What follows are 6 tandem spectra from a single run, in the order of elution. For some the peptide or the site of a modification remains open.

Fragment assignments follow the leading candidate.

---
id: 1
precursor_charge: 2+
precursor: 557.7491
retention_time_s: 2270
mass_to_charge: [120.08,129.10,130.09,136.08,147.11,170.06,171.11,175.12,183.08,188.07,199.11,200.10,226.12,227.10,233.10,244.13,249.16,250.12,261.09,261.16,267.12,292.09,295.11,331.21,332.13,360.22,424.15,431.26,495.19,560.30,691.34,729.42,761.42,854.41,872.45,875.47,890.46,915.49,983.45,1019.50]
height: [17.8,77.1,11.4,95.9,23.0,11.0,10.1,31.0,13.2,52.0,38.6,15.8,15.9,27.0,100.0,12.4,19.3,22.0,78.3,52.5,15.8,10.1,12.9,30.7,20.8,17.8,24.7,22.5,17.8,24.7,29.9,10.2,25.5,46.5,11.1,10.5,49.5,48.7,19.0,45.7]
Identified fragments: 129.10 (y1-H2O), 130.09 (y1-NH3), 136.08 (imm Y), 147.11 (y1), 171.11 (internal AV), 233.10 (a2), 244.13 (y2-NH3), 261.09 (b2), 261.16 (y2), 267.12 (internal YM-CO), 295.11 (internal YM), 332.13 (internal MEA), 360.22 (y3), 424.15 (b3), 431.26 (y4), 495.19 (internal YMEA), 560.30 (y5), 691.34 (y6), 854.41 (y7), 983.45 (y8)
Candidates, best first:
1. MEYMEAVNK - almost certain, 99%

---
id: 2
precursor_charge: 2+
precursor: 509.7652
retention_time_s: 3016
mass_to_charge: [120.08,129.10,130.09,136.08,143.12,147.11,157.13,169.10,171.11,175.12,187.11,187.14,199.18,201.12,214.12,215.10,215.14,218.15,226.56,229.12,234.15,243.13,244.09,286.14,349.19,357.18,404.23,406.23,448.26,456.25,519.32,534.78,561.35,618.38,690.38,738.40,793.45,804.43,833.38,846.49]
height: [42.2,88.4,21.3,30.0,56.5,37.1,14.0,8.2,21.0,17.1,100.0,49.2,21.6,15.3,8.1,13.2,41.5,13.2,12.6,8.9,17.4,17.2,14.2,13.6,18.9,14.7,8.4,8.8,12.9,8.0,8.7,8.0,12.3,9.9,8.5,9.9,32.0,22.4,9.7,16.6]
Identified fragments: 129.10 (y1-H2O), 130.09 (y1-NH3), 147.11 (y1), 187.11 (a2), 201.12 (y2-NH3), 215.10 (b2), 218.15 (y2), 349.19 (y3), 357.18 (internal NEL), 448.26 (y4), 456.25 (internal VNEL), 561.35 (y5), 690.38 (y6), 804.43 (y7)
Candidates, best first:
1. DVNELVMAK - almost certain, 99%

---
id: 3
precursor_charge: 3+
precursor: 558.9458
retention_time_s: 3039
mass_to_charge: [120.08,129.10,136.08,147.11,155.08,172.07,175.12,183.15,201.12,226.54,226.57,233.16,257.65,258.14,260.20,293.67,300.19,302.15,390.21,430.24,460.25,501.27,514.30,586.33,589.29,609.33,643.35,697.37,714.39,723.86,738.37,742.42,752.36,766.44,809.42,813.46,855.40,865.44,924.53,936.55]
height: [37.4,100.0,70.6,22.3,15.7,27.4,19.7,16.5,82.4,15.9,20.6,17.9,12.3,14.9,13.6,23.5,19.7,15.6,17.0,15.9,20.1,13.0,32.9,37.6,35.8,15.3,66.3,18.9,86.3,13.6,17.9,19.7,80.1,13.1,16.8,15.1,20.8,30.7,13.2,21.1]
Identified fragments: 120.08 (imm F), 175.12 (y1), 201.12 (a2), 609.33 (y5), 723.86 (y12²⁺), 738.37 (y6), 809.42 (y7)
Candidates, best first:
1. DIPKGHW[+31.9898]AESFVTR - less likely, 35%
2. something unlisted - more likely than not, 65%

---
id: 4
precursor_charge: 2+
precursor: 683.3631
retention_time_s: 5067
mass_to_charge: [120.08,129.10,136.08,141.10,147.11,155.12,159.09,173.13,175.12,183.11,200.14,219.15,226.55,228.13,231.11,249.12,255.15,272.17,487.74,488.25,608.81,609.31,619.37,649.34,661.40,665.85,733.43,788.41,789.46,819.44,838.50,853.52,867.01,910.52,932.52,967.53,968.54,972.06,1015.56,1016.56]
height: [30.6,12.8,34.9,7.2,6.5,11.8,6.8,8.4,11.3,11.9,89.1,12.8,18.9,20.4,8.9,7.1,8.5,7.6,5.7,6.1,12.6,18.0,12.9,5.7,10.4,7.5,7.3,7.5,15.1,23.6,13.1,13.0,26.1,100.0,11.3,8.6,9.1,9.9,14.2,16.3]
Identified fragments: 120.08 (imm F), 175.12 (y1), 649.34 (y5), 819.44 (y7), 932.52 (y8)
Candidates, best first:
1. GFTQLGLLEMTR - more likely than not, 80%
2. something unlisted - less likely, 20%

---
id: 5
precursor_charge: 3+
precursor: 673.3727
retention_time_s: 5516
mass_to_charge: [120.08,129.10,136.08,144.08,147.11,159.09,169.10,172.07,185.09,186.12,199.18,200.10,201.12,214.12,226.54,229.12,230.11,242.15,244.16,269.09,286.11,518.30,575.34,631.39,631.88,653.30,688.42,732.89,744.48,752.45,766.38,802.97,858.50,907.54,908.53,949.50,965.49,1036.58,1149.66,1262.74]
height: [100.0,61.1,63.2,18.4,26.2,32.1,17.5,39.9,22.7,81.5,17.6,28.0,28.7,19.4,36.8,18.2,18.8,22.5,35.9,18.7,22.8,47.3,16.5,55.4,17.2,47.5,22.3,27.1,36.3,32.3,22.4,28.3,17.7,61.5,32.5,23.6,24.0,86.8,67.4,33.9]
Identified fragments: 129.10 (y1-H2O), 136.08 (imm Y), 144.08 (a2), 147.11 (y1), 172.07 (b2), 201.12 (internal LS), 230.11 (internal QT), 242.15 (internal GAL), 269.09 (b3-NH3), 286.11 (b3), 518.30 (y4), 575.34 (y9²⁺), 631.39 (y5), 631.88 (y10²⁺), 688.42 (y11²⁺), 744.48 (y6), 752.45 (y13²⁺), 802.97 (y14²⁺), 858.50 (y15-NH3²⁺), 907.54 (y7), 1036.58 (y8), 1149.66 (y9), 1262.74 (y10)
Candidates, best first:
1. NGNQTGALLIEYLLSQRK - almost certain, 99%

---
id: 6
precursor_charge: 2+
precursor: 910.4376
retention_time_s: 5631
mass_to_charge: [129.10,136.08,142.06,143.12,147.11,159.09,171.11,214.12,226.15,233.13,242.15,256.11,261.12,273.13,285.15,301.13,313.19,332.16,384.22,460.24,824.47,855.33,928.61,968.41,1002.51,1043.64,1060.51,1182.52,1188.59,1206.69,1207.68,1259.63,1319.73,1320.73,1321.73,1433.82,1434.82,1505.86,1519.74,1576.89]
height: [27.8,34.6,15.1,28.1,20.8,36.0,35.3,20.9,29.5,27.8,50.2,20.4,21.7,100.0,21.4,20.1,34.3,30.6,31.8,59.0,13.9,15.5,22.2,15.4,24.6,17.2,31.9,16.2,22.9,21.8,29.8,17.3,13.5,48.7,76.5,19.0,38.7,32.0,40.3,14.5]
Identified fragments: 136.08 (imm Y), 159.09 (imm W), 273.13 (a2), 301.13 (b2), 332.16 (internal PYA), 460.24 (y4), 1002.51 (y9), 1188.59 (y10), 1259.63 (y11), 1519.74 (y13)
Candidates, best first:
1. NWPYAWSLLNDPKES - highly likely, 85%
2. something unlisted - less likely, 15%

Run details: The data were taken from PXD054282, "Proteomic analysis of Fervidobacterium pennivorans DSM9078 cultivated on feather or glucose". The biological material was derived from Fervidobacterium pennivorans DSM 9078. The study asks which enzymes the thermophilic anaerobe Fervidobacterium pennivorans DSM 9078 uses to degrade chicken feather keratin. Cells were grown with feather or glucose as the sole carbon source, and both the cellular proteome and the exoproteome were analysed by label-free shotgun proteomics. The sample: strain: DSM 9078; genome: CP003260. The sample was digested using trypsin. MS used: Orbitrap Exploris 480.